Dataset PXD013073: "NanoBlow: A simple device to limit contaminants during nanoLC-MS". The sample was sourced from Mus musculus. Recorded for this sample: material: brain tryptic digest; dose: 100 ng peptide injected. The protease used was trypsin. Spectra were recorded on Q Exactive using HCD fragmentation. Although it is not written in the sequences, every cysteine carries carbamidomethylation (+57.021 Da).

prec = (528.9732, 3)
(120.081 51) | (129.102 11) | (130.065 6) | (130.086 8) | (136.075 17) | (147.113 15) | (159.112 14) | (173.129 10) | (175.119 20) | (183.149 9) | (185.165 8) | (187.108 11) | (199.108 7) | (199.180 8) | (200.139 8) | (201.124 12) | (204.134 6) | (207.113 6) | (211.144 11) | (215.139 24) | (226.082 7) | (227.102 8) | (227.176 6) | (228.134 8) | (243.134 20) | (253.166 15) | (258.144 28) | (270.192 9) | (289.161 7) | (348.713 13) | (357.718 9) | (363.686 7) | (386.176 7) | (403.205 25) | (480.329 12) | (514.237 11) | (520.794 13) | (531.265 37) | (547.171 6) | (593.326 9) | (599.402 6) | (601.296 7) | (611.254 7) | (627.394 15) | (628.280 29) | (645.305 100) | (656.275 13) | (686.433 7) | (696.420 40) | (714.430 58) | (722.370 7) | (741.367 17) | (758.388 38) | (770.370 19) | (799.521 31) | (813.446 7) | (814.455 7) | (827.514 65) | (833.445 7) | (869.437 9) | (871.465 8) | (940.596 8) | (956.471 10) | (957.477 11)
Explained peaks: 120.08 = imm(F) | 173.13 = internal-SL-CO | 175.12 = y1 | 183.15 = internal-PL-CO | 199.18 = internal-LL-CO | 200.14 = internal-LN-CO | 201.12 = internal-SL | 211.14 = internal-PL | 227.18 = internal-LL | 228.13 = internal-LN | 253.17 = b2-NH3 | 270.19 = b2 | 289.16 = y2 | 348.71 = b6-H2O²⁺ | 357.72 = b6²⁺ | 386.18 = y3-NH3 | 403.21 = y3 | 480.33 = b4 | 514.24 = y4-NH3 | 531.27 = y4 | 599.40 = a5 | 627.39 = b5 | 628.28 = y5-NH3 | 645.31 = y5 | 686.43 = a6 | 696.42 = b6-H2O | 714.43 = b6 | 741.37 = y6-NH3 | 758.39 = y6 | 799.52 = a7 | 827.51 = b7 | 940.60 = b8
Likeliest peptide: LRPLFSLLNQNNR - almost certain, 99%
PTMs: none
Precursor error: +5.1 ppm
Share of listed intensity explained: 67%
Backbone bonds with an ion: 10 of 12
Organism: Mus musculus
Stretches of unproven order: L1-R2, P3-L4
Looks chimeric with: VSFELFADK, 2+, precursor 528.28. Ions: 147.11 = y1 | 187.11 = b2 | 593.33 = y5 | 722.37 = y6 | 869.44 = y7 | 956.47 = y8